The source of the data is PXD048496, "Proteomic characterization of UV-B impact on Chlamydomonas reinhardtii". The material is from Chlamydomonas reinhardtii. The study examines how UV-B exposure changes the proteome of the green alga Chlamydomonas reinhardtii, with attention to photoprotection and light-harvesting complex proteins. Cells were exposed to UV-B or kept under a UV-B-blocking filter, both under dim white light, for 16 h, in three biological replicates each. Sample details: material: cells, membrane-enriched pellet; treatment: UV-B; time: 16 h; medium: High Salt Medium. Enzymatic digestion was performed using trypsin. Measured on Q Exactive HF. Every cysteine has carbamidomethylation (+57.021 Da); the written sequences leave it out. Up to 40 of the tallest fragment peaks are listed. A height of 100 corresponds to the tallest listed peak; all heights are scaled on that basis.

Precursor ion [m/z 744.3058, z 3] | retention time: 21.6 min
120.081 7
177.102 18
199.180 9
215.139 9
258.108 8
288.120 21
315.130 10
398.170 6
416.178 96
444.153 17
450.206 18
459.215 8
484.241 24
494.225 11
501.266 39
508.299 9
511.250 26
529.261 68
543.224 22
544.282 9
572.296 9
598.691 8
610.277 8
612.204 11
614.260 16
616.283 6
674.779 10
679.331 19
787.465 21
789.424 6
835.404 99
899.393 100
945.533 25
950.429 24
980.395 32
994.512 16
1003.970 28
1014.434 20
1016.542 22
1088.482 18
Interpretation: GFGDGTVSYGM(ox)EDPDDIHM(ox)R
Chance of being right: 0.60
Explained peaks:
120.081 imm. F
177.102 a2
450.206 y7 2+
459.215 y3
508.299 y4-CH4SO
572.296 y4
616.283 b7-H2O
835.404 y7-CH4SO
899.393 y7
950.429 y8-CH4SO
1014.434 y8